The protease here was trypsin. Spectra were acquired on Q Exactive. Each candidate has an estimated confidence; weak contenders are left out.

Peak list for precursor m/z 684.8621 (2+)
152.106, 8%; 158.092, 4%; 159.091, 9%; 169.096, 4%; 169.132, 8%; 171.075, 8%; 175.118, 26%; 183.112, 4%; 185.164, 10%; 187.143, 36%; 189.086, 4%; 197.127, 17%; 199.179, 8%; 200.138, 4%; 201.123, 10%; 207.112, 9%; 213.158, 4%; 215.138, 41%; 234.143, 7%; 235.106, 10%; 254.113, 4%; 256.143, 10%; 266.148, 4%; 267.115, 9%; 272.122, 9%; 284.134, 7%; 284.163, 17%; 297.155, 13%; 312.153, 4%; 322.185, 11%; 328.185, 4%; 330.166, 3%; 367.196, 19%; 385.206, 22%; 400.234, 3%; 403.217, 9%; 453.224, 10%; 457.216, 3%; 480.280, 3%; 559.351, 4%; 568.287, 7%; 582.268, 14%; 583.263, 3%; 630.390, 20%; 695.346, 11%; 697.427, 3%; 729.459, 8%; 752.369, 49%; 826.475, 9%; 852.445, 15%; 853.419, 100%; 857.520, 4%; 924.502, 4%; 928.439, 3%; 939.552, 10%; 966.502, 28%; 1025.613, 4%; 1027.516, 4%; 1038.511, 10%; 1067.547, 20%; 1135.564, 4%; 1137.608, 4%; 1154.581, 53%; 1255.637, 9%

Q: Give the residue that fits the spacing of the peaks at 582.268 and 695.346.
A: The observed gap, 113.078, agrees with the residue mass of leucine or isoleucine (L/I), 113.084.

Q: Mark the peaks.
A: y1 +R = 175.118 | y2 +F = 322.185 | y3 +M = 453.224 | y4 +E = 582.268 | y5 +I = 695.346 | y6 +G = 752.369 | y7 +T = 853.419 | y8 +I = 966.502 | y9 +T = 1067.547 | y10 +S = 1154.581 | y11 +T = 1255.637 | b2 +LT = 215.138 | b4 +ST = 403.217 | y1-NH3 = 158.092 | b2-H2O = 197.127 | b4-H2O = 385.206 | a2 = 187.143 | int TS-H2O = 171.075 | int TS = 189.086

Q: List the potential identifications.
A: LTSTITGIEMFR (prob. 99%)